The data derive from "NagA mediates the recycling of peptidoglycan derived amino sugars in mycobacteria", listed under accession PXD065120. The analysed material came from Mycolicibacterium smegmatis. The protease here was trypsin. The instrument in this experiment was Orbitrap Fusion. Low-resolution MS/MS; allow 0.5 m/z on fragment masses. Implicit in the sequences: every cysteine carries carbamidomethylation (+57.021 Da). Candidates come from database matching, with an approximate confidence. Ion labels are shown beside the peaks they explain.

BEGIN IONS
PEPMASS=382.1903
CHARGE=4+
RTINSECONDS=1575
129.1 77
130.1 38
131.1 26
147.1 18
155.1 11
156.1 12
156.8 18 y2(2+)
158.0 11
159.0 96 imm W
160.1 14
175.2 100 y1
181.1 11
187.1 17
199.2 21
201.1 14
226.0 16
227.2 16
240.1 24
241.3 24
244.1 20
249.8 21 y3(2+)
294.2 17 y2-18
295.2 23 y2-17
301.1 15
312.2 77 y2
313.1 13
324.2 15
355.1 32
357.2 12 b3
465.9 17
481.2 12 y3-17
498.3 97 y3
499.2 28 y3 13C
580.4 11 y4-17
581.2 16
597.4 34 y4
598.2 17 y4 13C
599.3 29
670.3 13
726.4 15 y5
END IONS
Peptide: LQDEKDAEVWHR
Confidence: 99%
Mods: none
Molecular formula: C66H100N20O22
Theoretical neutral mass: 1524.7321 Da
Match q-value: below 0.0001
Source protein: Ribonucleoside-diphosphate reductase subunit beta (nrdF2, I7FIW0)
Residues: 19-30
Taxon: Mycolicibacterium smegmatis